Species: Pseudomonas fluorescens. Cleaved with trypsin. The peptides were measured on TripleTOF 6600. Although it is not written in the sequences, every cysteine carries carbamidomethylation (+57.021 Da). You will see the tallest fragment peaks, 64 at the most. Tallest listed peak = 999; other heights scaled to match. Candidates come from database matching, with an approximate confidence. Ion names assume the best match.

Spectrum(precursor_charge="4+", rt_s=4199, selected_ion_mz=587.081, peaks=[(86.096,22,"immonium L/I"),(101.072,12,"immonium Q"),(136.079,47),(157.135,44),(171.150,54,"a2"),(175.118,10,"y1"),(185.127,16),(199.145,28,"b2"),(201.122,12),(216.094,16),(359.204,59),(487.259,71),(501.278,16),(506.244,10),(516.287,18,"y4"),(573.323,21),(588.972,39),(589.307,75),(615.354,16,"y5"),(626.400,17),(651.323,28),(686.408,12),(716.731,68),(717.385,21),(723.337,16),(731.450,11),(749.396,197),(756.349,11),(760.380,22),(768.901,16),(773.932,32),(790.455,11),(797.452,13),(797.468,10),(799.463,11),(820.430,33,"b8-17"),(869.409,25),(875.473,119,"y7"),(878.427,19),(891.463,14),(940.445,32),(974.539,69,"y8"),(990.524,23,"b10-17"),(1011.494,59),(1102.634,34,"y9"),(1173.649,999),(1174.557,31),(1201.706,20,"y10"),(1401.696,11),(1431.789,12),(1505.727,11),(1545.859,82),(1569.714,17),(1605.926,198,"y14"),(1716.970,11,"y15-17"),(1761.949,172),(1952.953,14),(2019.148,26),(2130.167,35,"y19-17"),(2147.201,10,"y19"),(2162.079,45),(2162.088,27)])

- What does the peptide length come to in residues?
  21 amino acid residues.

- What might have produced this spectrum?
  VVQADVQPGLHVKVPYVNQVR 99%